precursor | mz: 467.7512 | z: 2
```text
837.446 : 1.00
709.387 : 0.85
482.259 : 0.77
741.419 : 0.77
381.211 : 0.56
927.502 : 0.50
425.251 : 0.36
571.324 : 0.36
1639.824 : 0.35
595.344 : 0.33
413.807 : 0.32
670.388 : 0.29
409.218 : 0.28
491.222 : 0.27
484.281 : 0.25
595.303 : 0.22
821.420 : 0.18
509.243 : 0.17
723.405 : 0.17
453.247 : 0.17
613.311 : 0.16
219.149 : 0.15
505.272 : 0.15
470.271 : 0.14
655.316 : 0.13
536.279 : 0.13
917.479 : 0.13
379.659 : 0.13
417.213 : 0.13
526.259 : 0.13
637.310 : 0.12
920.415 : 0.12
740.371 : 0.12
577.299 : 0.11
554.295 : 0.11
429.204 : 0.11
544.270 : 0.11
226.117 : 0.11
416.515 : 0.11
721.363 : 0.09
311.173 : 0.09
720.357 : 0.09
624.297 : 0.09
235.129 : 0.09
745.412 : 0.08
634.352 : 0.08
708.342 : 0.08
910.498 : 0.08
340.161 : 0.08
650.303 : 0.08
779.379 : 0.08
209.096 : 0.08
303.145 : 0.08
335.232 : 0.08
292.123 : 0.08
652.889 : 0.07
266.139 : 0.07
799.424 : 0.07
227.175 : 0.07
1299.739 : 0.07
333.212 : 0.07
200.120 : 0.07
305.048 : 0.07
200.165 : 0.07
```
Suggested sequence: PQNLTSFK
Assignment confidence: high
PTMs: none
Molecular formula: C42H67N11O13
Calculated monoisotopic mass: 933.4920 Da
Intensity explained: 36%
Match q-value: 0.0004
From protein: Regulator of chromosome condensation (Rcc1, Q8VE37)
Cleavage: one end was not made by the enzyme
Fragment ions: b2 at 226.117 | b3 at 340.161 | y3 at 381.211 | a4 at 425.251 | b4 at 453.247 | y4 at 482.259 | b5-18 at 536.279 | b5 at 554.295 | y5 at 595.344 | b6-17 at 624.297 | y6 at 709.387 | y7 at 837.446

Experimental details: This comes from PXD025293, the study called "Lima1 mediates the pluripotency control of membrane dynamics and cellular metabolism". The sample was taken from Mus musculus. Experimental condition: treatment: proximity-dependent biotinylation of Lima1 interactors; extract: anti-biotin antibody enrichment of biotinylated peptides. Digest: trypsin. Measured on timsTOF Pro. The software merged each recognised isotope cluster into one peak at charge 1.